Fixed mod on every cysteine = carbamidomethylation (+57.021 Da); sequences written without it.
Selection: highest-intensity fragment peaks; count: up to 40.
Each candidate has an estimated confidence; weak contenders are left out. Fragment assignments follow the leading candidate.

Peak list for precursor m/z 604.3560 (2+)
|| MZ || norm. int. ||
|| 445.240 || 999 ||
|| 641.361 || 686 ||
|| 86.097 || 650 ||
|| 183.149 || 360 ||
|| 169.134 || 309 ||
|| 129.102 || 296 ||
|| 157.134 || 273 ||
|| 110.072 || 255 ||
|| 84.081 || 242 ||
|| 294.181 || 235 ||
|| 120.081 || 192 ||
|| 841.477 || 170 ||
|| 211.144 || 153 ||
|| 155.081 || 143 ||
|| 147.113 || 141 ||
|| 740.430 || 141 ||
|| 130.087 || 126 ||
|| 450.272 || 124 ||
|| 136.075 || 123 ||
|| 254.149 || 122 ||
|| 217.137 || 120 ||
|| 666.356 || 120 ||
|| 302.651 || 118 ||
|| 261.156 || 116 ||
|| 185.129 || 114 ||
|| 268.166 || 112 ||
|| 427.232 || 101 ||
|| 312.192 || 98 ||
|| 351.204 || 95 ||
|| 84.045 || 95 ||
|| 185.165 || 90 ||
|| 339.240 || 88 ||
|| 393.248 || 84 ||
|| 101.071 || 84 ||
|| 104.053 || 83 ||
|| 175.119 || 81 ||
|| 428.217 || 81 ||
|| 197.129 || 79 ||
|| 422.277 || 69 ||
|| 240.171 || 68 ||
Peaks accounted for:
- immonium K-17, 84.081
- immonium L/I, 86.097
- a2, 129.102
- y1-17, 130.087
- y1, 147.113
- int GP, 155.081
- int VP-28, 169.134
- int PL-28, 183.149
- int VP, 197.129
- int PL, 211.144
- b3, 254.149
- y2, 261.156
- int GPL, 268.166
- int PVP, 294.181
- int PLT, 312.192
- int VPVP, 393.248
- y4-18, 427.232
- y4-17, 428.217
- y4, 445.240
- b5-18, 450.272
- y6, 641.361
- y7, 740.430
- y8, 841.477
Peptide call: VGPLTVPVPSNK (confidence 99%)
PTMs: none | Molecular formula: C55H94N14O16 | Intensity explained: 73% | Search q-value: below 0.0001 | Taxon: Echinococcus multilocularis

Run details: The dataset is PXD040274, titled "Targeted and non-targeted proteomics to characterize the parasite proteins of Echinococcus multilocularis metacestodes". Taxon: Echinococcus multilocularis. The sample: material: metacestode vesicle tissue; method: nanoLC C18, Q Exactive, data-dependent label-free. Cleaved with trypsin. Fragmentation method: HCD.